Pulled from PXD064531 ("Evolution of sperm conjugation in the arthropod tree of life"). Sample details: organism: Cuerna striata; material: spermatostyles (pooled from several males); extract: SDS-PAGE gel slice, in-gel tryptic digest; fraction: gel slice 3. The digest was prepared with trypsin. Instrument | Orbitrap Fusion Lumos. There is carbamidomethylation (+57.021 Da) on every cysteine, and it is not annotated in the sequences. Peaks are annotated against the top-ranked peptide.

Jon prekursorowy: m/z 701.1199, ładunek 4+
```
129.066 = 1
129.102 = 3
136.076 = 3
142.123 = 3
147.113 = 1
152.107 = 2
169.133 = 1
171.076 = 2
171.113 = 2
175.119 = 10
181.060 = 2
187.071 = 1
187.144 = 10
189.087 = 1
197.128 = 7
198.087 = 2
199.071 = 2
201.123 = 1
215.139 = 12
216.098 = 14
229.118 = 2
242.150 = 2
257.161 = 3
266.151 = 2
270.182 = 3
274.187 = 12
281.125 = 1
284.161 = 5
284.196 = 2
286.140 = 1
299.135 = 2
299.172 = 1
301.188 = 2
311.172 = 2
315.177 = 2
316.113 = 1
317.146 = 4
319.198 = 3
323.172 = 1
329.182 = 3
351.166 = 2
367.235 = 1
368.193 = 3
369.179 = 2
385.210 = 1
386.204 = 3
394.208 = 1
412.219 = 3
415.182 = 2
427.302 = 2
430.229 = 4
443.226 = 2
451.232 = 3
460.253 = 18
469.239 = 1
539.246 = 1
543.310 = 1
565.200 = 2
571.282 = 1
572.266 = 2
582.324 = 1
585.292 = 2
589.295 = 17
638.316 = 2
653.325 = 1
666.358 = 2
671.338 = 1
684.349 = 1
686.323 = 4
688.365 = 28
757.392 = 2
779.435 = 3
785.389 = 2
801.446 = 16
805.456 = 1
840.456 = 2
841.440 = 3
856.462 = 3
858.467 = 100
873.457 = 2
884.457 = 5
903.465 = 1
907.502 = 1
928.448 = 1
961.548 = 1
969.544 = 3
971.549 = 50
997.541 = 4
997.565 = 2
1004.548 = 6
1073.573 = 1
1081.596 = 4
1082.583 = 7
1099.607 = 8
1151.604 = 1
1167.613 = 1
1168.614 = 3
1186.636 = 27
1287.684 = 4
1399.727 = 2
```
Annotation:
m/z 175.119: y1 +R
m/z 666.358: y5
m/z 779.435: y6 +L
m/z 907.502: y7 +Q
m/z 1004.548: y8 +P
m/z 1167.613: y9 +Y
m/z 686.323: b6
m/z 785.389: b7 +V
m/z 884.457: b8 +V
m/z 997.541: b9 +L
m/z 757.392: a7
m/z 856.462: a8
m/z 969.544: a9
m/z 136.076: imm(Y)
Rank 1: RQDTQGVVLPPQSEVYPQLYINTR (confidence 90%)
Calculated mass: 2800.4508 Da; Mass error: -0.1 ppm; Backbone bonds with an ion: 10 of 23; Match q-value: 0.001; Neutral mass: 2800.450 Da; Residues the ladder does not order: R1-G6, P10-V15, Y20-T23